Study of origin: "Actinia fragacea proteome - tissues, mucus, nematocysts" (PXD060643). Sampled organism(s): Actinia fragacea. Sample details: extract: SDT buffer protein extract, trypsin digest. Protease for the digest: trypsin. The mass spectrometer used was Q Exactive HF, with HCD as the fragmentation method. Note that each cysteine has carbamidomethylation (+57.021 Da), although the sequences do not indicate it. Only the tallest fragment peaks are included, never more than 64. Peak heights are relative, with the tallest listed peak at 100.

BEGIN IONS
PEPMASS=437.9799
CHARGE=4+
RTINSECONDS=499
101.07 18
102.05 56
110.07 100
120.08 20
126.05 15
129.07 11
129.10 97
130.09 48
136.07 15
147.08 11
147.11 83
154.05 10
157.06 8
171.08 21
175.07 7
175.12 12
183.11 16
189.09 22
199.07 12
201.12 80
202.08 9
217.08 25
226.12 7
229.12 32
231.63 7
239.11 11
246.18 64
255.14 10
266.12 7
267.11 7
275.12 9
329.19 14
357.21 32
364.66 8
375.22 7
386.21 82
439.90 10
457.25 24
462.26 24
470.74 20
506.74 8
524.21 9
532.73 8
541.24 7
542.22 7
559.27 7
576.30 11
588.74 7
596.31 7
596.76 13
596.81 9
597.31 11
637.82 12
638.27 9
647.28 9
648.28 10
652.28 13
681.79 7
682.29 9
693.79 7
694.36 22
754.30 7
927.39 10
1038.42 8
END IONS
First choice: KSEGQKPQGPPGTAGGPR
P(correct): 0.90
Alternative assignments: -
Modified residues: none
Theoretical neutral mass: 1747.8965 Da
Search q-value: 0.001
Protein match: 40S ribosomal protein S26 (LOC116295635, A0A6P8HSM3)
Neutral mass: 1747.890 Da
Order not shown by the fragments: K1-G9, P10-G12, G16-P17
Assigned peaks: 101.07 -> Q immonium, 102.05 -> E immonium, 175.12 -> y1, 255.14 -> y2-NH3, 329.19 -> y3, 386.21 -> y4, 457.25 -> y5, 470.74 -> b9++, 596.31 -> b12++, 596.81 -> b12++ isotope, 597.31 -> y7-H2O, 637.82 -> b13-H2O++, 694.36 -> y8-H2O